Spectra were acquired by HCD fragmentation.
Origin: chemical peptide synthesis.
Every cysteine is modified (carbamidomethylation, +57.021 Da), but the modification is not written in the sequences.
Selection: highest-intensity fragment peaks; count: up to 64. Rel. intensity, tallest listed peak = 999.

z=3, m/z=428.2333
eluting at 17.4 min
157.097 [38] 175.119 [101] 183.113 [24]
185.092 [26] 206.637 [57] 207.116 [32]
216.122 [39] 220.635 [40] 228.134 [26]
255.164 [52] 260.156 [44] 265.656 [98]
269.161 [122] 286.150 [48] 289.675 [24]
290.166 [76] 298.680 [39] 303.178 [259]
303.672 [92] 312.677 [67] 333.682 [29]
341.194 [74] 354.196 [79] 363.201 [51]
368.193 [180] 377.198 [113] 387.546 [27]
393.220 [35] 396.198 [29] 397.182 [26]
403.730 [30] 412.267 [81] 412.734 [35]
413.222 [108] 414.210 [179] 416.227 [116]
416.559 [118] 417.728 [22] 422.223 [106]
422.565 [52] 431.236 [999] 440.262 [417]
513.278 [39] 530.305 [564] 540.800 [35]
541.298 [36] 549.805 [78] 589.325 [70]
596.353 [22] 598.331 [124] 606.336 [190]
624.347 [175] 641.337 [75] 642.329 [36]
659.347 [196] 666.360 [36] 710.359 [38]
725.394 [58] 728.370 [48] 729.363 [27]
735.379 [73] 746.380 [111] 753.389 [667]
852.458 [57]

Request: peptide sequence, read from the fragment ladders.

Precursor at m/z 428.2333 and 3+, hence neutral mass 1281.678 Da.

y series, read from the C-terminus, starting from water plus a proton (19.018):
y1 175.119: +156.101 = R
y2 303.178: +128.059 = Q
y3 431.236: +128.058 = Q
y4 530.305: +99.069 = V
y5 659.347: +129.042 = E
y6 746.380: +87.033 = S
Between the last y ion and the whole peptide (MH+): 536.31 = a gap, left open

From the N-terminus, the b series, with one proton (1.007) as its origin:
b2 185.092: +184.085 = a mass that would fit P + S
b3 341.194: +156.102 = R
b4 440.262: +99.068 = V
b6 624.347: +184.085 = a mass that would fit P + S
b7 753.389: +129.042 = E
b8 852.458: +99.069 = V
MH+ minus water minus the last b ion: 412.22 = a gap, left open

Between the cleavages of b 440.262 and y 746.380, by the precursor mass: 97.05 = P

Putting the steps together: <184.085>RVPSEVQQR. This is not a full sequence.

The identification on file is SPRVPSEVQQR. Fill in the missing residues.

The gap of 184.085 is SP, calculated 184.085.
Peptide mass: 1281.679 Da (calculated).

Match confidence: high
Peak annotations: 157.10: a2; 175.12: y1; 185.09: b2; 216.12: y3^2; 220.64: b4^2; 228.13: internal-VQ; 260.16: b5-H2O^2; 265.66: y4^2; 269.16: b5^2; 286.15: y2-NH3; 303.18: y2; 303.67: b6-H2O^2; 312.68: b6^2; 341.19: b3; 368.19: b7-H2O^2; 377.20: b7^2; 412.27: a4; 414.21: y3-NH3; 417.73: b8-H2O^2; 422.22: y7^2; 431.24: y3; 440.26: b4; 513.28: y4-NH3; 530.31: y4; 540.80: y9-H2O^2; 541.30: y9-H2O^2+i; 549.81: y9^2; 589.33: y10-H2O^2; 596.35: a6; 598.33: y10^2; 606.34: b6-H2O; 624.35: b6; 641.34: y5-H2O; 659.35: y5; 666.36: internal-PRVPSE; 725.39: a7; 728.37: y6-H2O; 735.38: b7-H2O; 746.38: y6; 753.39: b7; 852.46: b8